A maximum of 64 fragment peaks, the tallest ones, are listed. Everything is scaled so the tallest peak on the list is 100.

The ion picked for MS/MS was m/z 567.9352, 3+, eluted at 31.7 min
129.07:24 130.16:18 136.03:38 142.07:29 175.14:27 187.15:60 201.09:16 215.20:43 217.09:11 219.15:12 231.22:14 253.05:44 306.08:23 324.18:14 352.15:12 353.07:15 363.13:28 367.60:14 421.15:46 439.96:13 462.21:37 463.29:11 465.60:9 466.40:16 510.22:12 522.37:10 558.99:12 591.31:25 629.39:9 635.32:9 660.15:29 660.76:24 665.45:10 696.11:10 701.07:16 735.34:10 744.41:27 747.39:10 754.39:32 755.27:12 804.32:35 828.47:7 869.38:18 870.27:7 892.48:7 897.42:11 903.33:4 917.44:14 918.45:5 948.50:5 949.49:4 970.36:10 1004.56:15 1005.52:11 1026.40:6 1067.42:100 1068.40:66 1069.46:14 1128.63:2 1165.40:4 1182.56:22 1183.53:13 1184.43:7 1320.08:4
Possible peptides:
1) ITPAHDPTDYEVGMR | 99%
Formula: C73H112N20O25S; Backbone bonds with an ion: 13 of 14
Peak labels:
imm Y 136.03
y1 175.14
a2 187.15
b2 215.20
y2 306.08
y3 363.13
y4 462.21
y4 isotope 463.29
y5 591.31
b6 635.32
y11 2+ 660.15
y12 2+ 696.11
y13-H2O 2+ 735.34
y13 2+ 744.41
y6 754.39
y6 isotope 755.27
y7 869.38
y7 isotope 870.27
b9 948.50
b9 isotope 949.49
y8 970.36
y9 1067.42
y9 isotope 1068.40
y10-NH3 1165.40
y10 1182.56
y10 isotope 1183.53

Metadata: The sample under study is from Xenopus laevis. Recorded for this sample: material: egg extract; extract: biotinylated H3.3 N-terminal tail peptide pull-down, streptavidin beads. Protease for the digest: trypsin. The measurements used Orbitrap Fusion as the mass spectrometer and HCD for fragmentation. Fragments were measured at unit resolution, so match them within 0.5 m/z.